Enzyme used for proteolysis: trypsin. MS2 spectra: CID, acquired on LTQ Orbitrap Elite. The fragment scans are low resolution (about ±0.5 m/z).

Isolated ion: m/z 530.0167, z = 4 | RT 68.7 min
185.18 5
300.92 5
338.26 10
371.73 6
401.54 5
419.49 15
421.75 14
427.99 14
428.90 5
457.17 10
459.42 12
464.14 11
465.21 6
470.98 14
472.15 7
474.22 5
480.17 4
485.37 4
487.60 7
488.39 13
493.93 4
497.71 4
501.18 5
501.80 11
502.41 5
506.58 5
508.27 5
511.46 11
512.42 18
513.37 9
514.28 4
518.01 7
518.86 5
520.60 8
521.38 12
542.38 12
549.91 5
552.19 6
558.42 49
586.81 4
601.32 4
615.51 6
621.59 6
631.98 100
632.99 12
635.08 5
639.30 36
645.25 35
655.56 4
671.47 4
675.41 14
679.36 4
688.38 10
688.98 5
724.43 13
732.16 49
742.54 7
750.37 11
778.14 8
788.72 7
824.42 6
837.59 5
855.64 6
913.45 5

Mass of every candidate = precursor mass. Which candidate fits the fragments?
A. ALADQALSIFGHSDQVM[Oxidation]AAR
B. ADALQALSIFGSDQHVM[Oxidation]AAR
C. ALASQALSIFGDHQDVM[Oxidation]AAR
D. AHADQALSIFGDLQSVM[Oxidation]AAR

C

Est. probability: 0.99
Annotated peaks: y11^2+ (631.98) | y13^2+ (732.16) | y10^2+ (558.42) | y18^3+ (645.25) | y11^3+ (421.75) | b5 (470.98) | b8-H2O (724.43) | y13^3+ (488.39) | b11-H2O^2+ (521.38) | b6 (542.38) | y12^3+ (459.42) | y4 (464.14) | b10^2+ (501.80) | y12^2+ (688.38) | b8 (742.54) | b2 (185.18)